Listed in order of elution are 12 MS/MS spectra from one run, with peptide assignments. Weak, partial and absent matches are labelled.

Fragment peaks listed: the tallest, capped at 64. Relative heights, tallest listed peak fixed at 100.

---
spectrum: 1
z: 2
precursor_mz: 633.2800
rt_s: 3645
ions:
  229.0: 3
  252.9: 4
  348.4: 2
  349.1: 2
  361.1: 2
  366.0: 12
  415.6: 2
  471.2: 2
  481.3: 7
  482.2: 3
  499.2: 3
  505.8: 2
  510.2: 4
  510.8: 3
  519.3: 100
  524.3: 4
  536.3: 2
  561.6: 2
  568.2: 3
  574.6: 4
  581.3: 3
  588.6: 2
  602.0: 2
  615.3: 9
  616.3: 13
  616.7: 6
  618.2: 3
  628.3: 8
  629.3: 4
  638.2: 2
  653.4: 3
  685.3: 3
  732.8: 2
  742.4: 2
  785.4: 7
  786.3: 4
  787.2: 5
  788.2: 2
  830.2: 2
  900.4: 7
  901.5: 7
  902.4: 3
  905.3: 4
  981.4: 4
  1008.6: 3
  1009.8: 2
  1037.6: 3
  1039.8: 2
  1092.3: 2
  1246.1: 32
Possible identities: {"VEHDFGGYWR": "very high"}
Mods: none
Chemical formula: C59H76N16O16
Monoisotopic mass: 1264.5625 Da
Precursor mass error: -13.5 ppm
Species: Desulfobacula toluolica
Stretches of unproven order: V1-E2, W9-R10
Explained peaks: y2 at 361.1, y3 at 524.3, y4 at 581.3, y6 at 785.4, y7 at 900.4, y8 at 1037.6, y8²⁺ at 519.3, b2 at 229.0, b3 at 366.0, b4 at 481.3, b5 at 628.3, b6 at 685.3, b7 at 742.4, b8 at 905.3, b4 13C at 482.2, y6 13C at 786.3

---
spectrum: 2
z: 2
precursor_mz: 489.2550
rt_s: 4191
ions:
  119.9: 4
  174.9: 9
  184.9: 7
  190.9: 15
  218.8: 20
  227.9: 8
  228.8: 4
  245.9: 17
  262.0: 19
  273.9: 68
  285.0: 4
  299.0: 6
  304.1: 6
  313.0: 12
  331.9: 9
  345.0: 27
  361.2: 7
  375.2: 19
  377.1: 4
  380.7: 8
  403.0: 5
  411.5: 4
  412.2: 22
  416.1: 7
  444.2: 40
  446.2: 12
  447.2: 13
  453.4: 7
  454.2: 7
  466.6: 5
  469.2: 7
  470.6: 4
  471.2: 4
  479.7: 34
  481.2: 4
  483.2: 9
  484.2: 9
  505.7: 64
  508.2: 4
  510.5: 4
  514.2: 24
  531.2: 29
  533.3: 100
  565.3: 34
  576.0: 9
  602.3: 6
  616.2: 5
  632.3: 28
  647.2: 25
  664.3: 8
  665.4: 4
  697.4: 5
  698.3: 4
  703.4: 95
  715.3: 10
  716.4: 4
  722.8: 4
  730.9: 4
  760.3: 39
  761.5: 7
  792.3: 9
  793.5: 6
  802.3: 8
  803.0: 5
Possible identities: {"SWAVSALSR isolated at M+1": "very high"}
Mods: none
Chemical formula: C43H69N13O13
Monoisotopic mass: 975.5138 Da
Species: Desulfobacula toluolica
Stretches of unproven order: S1-W2
Explained peaks: y1 at 174.9, y2 at 262.0, y3 at 375.2, y4 at 446.2, y5 at 533.3, y6 at 632.3, y7 at 703.4, b2 at 273.9, b3 at 345.0, b4 at 444.2, b5 at 531.2, b6 at 602.3, b7 at 715.3, b8 at 802.3, b7-H2O at 697.4, a2 at 245.9, a4 at 416.1, p-H2O²⁺ at 479.7, b7 13C at 716.4

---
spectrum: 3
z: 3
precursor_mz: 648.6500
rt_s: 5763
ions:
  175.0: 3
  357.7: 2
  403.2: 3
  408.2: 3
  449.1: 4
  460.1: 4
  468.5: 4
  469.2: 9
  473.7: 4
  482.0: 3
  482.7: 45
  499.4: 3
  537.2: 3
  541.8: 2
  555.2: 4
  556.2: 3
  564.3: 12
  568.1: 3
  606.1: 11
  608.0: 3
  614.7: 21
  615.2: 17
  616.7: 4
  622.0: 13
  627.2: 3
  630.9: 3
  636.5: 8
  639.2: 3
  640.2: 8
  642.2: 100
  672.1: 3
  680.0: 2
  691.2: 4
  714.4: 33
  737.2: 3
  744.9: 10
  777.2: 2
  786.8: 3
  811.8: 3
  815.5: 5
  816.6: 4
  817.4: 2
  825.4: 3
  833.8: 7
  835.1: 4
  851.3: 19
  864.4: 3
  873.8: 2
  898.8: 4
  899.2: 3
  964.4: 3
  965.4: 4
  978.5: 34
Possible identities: {"HSWDNPNIYTPEVIEK isolated at M+2": "very high"}
Mods: none
Chemical formula: C88H128N22O28
Monoisotopic mass: 1940.9268 Da
Species: Desulfobacula toluolica
Stretches of unproven order: H1-N5, P11-K16
Explained peaks: y6 at 714.4, y6²⁺ at 357.7, y7 at 815.5, y7²⁺ at 408.2, y8 at 978.5, b5 at 640.2, b6 at 737.2, b7 at 851.3, b8 at 964.4, b8²⁺ at 482.7, b9²⁺ at 564.3, b10²⁺ at 614.7, b10-H2O²⁺ or b10-NH3²⁺ at 606.1, p-H2O³⁺ at 642.2

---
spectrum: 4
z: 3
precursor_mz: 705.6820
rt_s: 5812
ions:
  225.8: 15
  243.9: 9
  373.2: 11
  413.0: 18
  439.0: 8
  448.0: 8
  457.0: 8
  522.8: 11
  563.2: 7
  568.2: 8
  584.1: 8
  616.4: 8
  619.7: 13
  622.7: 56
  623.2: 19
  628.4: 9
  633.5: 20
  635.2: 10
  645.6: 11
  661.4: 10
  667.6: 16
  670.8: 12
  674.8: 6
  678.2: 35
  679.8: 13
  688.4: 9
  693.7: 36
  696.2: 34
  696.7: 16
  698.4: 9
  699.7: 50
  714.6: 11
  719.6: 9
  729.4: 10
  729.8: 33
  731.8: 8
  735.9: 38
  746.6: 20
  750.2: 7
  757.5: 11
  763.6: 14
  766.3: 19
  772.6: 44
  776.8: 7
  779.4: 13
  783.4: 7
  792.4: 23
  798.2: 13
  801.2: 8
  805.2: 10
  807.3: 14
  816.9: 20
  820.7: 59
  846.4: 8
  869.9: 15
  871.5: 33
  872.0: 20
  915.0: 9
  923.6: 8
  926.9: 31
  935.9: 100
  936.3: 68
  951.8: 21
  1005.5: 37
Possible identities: {"N[+0.9840]EETGLLISIHQYGEGEPK": "low", "NEETGLLISIHQYGEGEPK isolated at M+1": "very low"}
Species: Desulfobacula toluolica
Explained peaks (top candidate): y3 at 373.2, y6 at 616.4, y7 at 779.4, y9²⁺ at 522.8, y11²⁺ at 622.7, y12²⁺ at 679.8, y13²⁺ at 735.9, y14²⁺ at 792.4, y15²⁺ at 820.7, y17²⁺ at 935.9, y18³⁺ at 667.6, b13²⁺ at 750.2, y14-H2O²⁺ at 783.4, b8 or y16²⁺ at 871.5, p-H2O³⁺ at 699.7

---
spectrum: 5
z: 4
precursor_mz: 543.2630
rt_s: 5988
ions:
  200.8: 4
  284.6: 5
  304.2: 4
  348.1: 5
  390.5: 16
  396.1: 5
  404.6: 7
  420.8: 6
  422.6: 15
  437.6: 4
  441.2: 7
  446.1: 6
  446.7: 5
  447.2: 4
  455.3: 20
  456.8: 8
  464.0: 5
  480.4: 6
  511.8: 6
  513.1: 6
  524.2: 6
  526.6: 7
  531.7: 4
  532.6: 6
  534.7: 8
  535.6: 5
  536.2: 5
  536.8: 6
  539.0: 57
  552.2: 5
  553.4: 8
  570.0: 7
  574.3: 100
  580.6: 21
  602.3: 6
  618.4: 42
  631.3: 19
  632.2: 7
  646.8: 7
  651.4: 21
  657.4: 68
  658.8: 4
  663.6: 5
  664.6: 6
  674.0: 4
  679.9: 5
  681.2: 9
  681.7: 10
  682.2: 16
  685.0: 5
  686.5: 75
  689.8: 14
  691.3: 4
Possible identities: {"ISDNHQITLGMDTAHLFQK isolated at M+1": "high"}
Mods: none
Chemical formula: C94H149N27O30S
Monoisotopic mass: 2168.0684 Da
Species: Desulfobacula toluolica
Stretches of unproven order: I1-S2, D3-N4, H5-I7, G10-K19
Explained peaks: y10²⁺ at 574.3, y11²⁺ at 631.3, y12²⁺ at 681.7, y15³⁺ at 580.6, y17³⁺ at 657.4, b8²⁺ at 455.3

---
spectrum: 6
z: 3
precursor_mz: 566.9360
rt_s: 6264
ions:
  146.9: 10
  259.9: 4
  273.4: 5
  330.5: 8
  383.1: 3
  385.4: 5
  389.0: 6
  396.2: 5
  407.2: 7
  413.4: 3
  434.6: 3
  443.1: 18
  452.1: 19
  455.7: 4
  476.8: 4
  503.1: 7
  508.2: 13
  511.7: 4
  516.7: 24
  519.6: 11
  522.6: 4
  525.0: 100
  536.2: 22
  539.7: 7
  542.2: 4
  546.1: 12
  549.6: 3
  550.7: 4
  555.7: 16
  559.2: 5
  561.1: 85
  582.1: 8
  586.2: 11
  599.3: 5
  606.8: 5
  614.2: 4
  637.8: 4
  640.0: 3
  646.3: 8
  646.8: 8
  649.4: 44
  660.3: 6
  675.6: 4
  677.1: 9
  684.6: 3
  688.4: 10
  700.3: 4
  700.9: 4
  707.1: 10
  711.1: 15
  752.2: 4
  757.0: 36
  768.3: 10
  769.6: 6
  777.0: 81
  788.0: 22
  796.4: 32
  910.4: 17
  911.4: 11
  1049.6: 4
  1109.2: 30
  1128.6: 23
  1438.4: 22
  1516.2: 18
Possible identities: {"HGTSYNQNFIEFLK isolated at M+1": "very high"}
Mods: none
Chemical formula: C78H112N20O23
Monoisotopic mass: 1696.8209 Da
Species: Desulfobacula toluolica
Stretches of unproven order: H1-G2, T3-S4
Explained peaks: y1 at 146.9, y3 at 407.2, y4 at 536.2, y5 at 649.4, y6 at 796.4, y7 at 910.4, y7²⁺ at 455.7, y8²⁺ at 519.6, y12²⁺ at 752.2, b4 at 383.1, b5 at 546.1, b6 at 660.3, b6²⁺ at 330.5, b8²⁺ at 452.1, b9²⁺ at 525.0, b10²⁺ at 582.1, b11²⁺ at 646.8, b12 at 1438.4, b8-NH3²⁺ or b8-H2O²⁺ at 443.1, b9-NH3²⁺ or b9-H2O²⁺ at 516.7, y7 13C at 911.4

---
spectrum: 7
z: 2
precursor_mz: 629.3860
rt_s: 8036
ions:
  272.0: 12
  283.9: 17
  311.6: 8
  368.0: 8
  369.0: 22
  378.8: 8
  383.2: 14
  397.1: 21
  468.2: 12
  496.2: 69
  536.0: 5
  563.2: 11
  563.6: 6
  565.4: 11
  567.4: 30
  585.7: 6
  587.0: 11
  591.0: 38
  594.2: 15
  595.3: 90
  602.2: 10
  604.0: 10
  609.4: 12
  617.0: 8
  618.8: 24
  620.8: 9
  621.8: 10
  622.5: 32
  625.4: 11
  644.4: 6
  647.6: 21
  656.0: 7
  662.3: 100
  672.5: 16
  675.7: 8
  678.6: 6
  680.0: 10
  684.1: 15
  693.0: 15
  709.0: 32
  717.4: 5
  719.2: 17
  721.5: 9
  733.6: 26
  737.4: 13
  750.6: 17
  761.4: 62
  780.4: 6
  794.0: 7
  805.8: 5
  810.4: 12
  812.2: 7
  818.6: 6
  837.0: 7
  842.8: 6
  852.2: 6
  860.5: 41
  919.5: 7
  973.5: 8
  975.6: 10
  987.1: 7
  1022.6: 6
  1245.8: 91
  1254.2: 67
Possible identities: {"LGLIVVPLNYR isolated at M+1": "very high"}
Mods: none
Chemical formula: C60H101N15O14
Monoisotopic mass: 1255.7652 Da
Species: Desulfobacula toluolica
Stretches of unproven order: L1-L3, L8-N9, Y10-R11
Explained peaks: y4 at 565.4, y5 at 662.3, y6 at 761.4, y7 at 860.5, y8 at 973.5, b4 at 397.1, b5 at 496.2, b6 at 595.3, b9 at 919.5, y5-H2O at 644.4, a5 at 468.2

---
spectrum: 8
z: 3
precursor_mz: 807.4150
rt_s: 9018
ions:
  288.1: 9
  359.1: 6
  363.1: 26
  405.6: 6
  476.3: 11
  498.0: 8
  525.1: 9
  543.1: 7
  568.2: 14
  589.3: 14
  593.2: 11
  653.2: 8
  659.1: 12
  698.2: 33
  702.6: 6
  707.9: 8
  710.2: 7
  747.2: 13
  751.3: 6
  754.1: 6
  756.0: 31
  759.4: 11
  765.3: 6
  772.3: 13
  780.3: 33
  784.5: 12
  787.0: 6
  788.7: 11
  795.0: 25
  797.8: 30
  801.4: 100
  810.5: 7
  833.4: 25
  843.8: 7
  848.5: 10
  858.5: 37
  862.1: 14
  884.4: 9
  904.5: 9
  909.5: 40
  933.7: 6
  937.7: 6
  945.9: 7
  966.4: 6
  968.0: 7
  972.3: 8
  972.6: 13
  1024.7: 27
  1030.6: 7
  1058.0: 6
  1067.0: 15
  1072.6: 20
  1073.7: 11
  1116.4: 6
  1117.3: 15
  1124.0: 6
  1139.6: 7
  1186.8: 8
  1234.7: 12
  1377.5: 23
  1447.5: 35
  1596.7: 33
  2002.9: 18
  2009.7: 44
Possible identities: {"KGIDAVLLVDPYYNGPSSLEIR isolated at M+1": "high"}
Mods: none
Chemical formula: C110H175N27O34
Monoisotopic mass: 2418.2795 Da
Species: Desulfobacula toluolica
Stretches of unproven order: K1-A5, V6-L7, P11-Y12, N14-G15, P16-S18, I21-R22
Explained peaks: y2 at 288.1, y7 at 801.4, y9 at 972.6, y10²⁺ at 568.2, y12²⁺ at 698.2, y13²⁺ at 756.0, y15²⁺ at 862.1, y17²⁺ at 968.0, b8 at 810.5, b8²⁺ at 405.6, b9 at 909.5, b10 at 1024.7, b13 at 1447.5, b18²⁺ at 945.9, b19 at 2002.9, b20²⁺ at 1067.0, y7-NH3 at 784.5, y12-H2O at 1377.5, b14-H2O²⁺ at 772.3, y13-H2O²⁺ or y13-NH3²⁺ at 747.2, y8 or b16²⁺ at 858.5, y20²⁺ or y10-H2O at 1117.3

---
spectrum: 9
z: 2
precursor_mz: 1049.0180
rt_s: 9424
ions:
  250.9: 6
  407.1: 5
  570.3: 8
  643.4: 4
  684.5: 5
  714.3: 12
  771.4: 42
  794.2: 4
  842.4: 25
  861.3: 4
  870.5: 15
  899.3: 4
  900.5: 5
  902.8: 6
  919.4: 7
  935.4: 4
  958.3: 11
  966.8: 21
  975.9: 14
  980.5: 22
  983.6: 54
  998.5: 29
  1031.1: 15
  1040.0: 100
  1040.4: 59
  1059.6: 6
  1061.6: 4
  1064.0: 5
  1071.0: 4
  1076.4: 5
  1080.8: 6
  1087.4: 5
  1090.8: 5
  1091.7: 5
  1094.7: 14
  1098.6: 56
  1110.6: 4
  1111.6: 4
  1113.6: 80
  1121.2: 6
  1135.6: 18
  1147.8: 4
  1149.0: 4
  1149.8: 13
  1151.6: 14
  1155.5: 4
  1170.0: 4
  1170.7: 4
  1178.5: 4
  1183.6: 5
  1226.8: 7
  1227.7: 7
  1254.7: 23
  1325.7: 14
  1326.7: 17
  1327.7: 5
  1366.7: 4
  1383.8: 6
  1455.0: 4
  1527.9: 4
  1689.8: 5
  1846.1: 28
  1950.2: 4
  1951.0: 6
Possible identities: {"HIGTSFAQGVDLVSNYFLK isolated at M+1": "high"}
Mods: none
Chemical formula: C97H146N24O28
Monoisotopic mass: 2095.0738 Da
Species: Desulfobacula toluolica
Stretches of unproven order: H1-I2, G3-F6, F17-L18
Explained peaks: y3 at 407.1, y4 at 570.3, y5 at 684.5, y6 at 771.4, y7 at 870.5, y8 at 983.6, y9 at 1098.6, y11 at 1254.7, y17 at 1846.1, b6 at 643.4, b7 at 714.3, b8 at 842.4, b9 at 899.3, b10 at 998.5, b11 at 1113.6, b12 at 1226.8, b13 at 1325.7, b16 at 1689.8, b18 at 1950.2, b18²⁺ at 975.9, b10-H2O at 980.5, p-H2O²⁺ at 1040.0, p-NH3²⁺ at 1040.4, b18 13C at 1951.0

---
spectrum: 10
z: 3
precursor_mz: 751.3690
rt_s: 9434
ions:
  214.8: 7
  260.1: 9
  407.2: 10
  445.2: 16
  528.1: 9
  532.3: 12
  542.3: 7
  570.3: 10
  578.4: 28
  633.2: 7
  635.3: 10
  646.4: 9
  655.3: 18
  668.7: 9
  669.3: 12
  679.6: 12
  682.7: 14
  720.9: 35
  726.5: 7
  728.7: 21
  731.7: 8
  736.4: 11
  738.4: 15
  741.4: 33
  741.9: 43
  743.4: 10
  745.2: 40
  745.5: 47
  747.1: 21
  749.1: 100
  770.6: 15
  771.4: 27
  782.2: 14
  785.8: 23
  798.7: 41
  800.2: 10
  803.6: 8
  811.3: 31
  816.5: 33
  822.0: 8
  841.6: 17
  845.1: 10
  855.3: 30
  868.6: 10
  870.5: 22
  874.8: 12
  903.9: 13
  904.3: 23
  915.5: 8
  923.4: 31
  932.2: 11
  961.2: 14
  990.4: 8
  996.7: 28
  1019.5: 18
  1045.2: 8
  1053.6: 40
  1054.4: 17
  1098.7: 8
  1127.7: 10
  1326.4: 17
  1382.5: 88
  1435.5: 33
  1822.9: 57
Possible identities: {"SGETEDSFIADLAVGINSGQIK isolated at M+1": "high"}
Mods: none
Chemical formula: C96H155N25O37
Monoisotopic mass: 2250.1016 Da
Species: Desulfobacula toluolica
Stretches of unproven order: S1-E5, D6-L12, G19-Q20, I21-K22
Explained peaks: y2 at 260.1, y4 at 445.2, y5 at 532.3, y6 at 646.4, y8 at 816.5, y9 at 915.5, y17²⁺ at 874.8, b12²⁺ at 633.2, b13²⁺ at 668.7, b14 at 1435.5, b15²⁺ at 747.1, b16²⁺ at 803.6, b18²⁺ at 904.3, b20²⁺ at 996.7, y7-H2O at 741.4, y20-H2O²⁺ at 1045.2, b10-H2O at 1019.5, b19-H2O²⁺ at 923.4, p-H2O³⁺ at 745.2

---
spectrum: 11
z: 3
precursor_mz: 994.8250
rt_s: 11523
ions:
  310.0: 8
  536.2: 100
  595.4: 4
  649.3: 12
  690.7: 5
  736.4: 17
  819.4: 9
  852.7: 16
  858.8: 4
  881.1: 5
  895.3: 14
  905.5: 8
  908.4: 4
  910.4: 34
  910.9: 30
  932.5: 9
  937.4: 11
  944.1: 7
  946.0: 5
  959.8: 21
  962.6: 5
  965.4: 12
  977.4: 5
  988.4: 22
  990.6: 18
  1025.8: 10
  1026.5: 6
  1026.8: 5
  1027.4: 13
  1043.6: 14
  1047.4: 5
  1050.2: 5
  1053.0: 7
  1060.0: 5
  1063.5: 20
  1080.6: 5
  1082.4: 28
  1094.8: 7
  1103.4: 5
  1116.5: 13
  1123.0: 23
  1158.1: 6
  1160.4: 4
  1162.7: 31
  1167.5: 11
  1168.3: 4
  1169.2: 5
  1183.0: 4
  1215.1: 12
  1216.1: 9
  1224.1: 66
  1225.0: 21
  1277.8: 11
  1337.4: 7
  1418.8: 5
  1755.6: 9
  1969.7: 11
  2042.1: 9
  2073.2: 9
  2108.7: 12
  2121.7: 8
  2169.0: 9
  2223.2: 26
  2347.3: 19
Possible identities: {"AKDYEVILMVDPIDEWVTQSLPEYK isolated at M+1": "moderate", "AKDYEVILMVDPIDEWVTQ[+0.9840]SLPEYK": "very low"}
Species: Desulfobacula toluolica
Explained peaks (top candidate): y2 at 310.0, y4 at 536.2, y5 at 649.3, y6 at 736.4, y8 at 965.4, y14²⁺ at 852.7, y15²⁺ at 910.4, y17²⁺ at 1025.8, y18²⁺ at 1082.4, b7 at 819.4, b8 at 932.5, b9 at 1063.5, b10 at 1162.7, b11 at 1277.8, b18²⁺ at 1060.0, b20²⁺ at 1167.5, b21²⁺ at 1224.1, y9-NH3 at 1047.4, b20-H2O²⁺ at 1158.1, b16²⁺ or y16²⁺ at 959.8, p-H2O³⁺ at 988.4

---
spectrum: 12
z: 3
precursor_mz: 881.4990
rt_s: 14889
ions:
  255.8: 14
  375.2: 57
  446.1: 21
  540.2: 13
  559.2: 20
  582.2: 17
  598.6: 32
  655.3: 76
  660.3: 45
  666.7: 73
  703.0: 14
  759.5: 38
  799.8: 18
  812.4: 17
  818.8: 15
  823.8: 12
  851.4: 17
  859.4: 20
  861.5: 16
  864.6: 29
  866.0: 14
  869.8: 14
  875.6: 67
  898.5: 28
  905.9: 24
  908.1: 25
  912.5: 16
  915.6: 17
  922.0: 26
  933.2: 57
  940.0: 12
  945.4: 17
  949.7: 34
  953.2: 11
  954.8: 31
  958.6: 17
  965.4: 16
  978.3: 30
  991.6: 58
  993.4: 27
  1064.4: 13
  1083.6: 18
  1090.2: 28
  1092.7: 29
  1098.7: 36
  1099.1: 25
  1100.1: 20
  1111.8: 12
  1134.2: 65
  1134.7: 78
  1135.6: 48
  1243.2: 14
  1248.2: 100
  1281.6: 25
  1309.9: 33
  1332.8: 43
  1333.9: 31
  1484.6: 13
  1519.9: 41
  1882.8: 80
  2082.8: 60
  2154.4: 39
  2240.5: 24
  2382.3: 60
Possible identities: {"NALKEVEEILGIPIYSIVTIADIK isolated at M+1": "very high"}
Mods: none
Chemical formula: C122H205N27O37
Monoisotopic mass: 2640.4990 Da
Species: Desulfobacula toluolica
Stretches of unproven order: N1-G11, P13-I14, Y15-I17
Explained peaks: y3 at 375.2, y4 at 446.1, y5 at 559.2, y6 at 660.3, y7 at 759.5, y12 at 1332.8, y12²⁺ at 666.7, b11²⁺ at 598.6, b12 at 1309.9, b14 at 1519.9, b17 at 1882.8, b18²⁺ at 991.6, b20²⁺ at 1098.7, b21²⁺ at 1134.2, b22 at 2382.3, b23²⁺ at 1248.2, b17-H2O²⁺ at 933.2, b6 or b12²⁺ at 655.3, y15-H2O²⁺ or y15-NH3²⁺ at 799.8, p-H2O³⁺ at 875.6, y12 13C at 1333.9

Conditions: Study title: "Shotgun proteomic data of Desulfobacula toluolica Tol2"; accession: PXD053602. In terms of species, the sample is from Desulfobacula toluolica Tol2. Cell pellets lysed in urea/thiourea buffer, reduced, alkylated, trypsin digested in solution; 1 µg peptides separated by nanoLC (25 cm C18, 240-min gradient) and analysed on an amaZon speed ETD ion trap, positive mode, top-20 MS/MS. Recorded for this sample: strain: Tol2; material: cells. Proteolysis was carried out with trypsin. Instrument = Bruker Daltonics amaZon series. Fragment masses are of low resolution, good to about 0.5 m/z.